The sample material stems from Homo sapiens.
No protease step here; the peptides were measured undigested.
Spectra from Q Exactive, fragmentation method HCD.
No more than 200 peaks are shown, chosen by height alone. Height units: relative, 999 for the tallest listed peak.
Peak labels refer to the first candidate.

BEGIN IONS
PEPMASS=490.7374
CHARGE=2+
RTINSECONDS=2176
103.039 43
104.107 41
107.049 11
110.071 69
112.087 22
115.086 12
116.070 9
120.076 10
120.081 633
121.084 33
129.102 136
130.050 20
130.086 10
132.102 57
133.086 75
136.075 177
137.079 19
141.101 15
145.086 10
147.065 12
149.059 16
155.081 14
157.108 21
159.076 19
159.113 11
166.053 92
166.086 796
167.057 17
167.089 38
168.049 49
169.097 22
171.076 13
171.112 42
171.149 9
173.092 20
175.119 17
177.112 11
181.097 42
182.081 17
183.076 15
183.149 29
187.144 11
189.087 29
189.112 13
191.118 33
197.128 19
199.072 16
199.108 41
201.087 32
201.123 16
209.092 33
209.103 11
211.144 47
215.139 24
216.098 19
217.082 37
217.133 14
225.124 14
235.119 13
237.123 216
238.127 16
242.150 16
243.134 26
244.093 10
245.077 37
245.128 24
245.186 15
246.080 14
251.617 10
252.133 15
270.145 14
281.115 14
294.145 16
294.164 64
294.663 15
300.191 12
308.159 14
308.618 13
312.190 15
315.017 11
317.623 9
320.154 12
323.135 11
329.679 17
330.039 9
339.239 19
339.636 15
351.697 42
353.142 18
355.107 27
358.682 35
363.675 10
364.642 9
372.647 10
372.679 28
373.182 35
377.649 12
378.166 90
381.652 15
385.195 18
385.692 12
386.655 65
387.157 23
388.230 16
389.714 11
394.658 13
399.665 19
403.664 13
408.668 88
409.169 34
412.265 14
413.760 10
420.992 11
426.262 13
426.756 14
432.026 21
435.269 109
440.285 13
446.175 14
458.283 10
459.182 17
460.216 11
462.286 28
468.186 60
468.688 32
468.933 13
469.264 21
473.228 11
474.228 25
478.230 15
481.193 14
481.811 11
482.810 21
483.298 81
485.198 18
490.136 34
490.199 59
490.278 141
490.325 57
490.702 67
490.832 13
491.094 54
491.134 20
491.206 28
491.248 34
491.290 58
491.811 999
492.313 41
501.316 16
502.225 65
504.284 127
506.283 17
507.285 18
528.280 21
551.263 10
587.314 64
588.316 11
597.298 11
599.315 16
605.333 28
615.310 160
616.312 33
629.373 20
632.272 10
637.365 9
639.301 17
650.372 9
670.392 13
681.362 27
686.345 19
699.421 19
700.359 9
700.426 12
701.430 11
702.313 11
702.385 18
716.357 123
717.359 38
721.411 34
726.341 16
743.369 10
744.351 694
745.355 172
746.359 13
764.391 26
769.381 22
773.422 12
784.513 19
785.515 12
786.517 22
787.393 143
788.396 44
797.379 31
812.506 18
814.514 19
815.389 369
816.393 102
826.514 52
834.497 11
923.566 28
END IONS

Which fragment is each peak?
166.086 y1 +F
237.123 y2 +A
764.391 y6
217.082 b2 +SE
373.182 b3 +R
502.225 b4 +E
251.617 b4(2+)
615.310 b5 +L
308.159 b5(2+)
744.351 b6 +E
372.679 b6(2+)
815.389 b7 +A
199.072 b2-H2O
485.198 b4-NH3
597.298 b5-H2O
726.341 b6-H2O
363.675 b6-H2O(2+)
797.379 b7-H2O
189.087 a2
474.228 a4
587.314 a5
716.357 a6
787.393 a7
173.092 int EA-CO
183.076 int EA-H2O
201.087 int EA
215.139 int EL-CO
225.124 int EL-H2O
243.134 int EL
528.280 int EREL
112.087 immonium R-NH3
120.081 immonium F
121.084 immonium F isotope
167.089 y1 isotope
238.127 y2 isotope
588.316 a5 isotope
616.312 b5 isotope
717.359 a6 isotope
745.355 b6 isotope
746.359 b6 2nd isotope
788.396 a7 isotope
816.393 b7 isotope

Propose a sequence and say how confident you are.
SERELEAF
Assignment confidence: 0.99
Other possibilities: none

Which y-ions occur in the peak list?
y1, y2 and y6.

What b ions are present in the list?
b2, b3, b4, b5, b6 and b7.

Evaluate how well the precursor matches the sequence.
The m/z calculates to 490.7378, so the error is -0.8 ppm.

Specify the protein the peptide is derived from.
HAUS augmin-like complex subunit 3 (HAUS3, Q68CZ6), residues 54 to 61.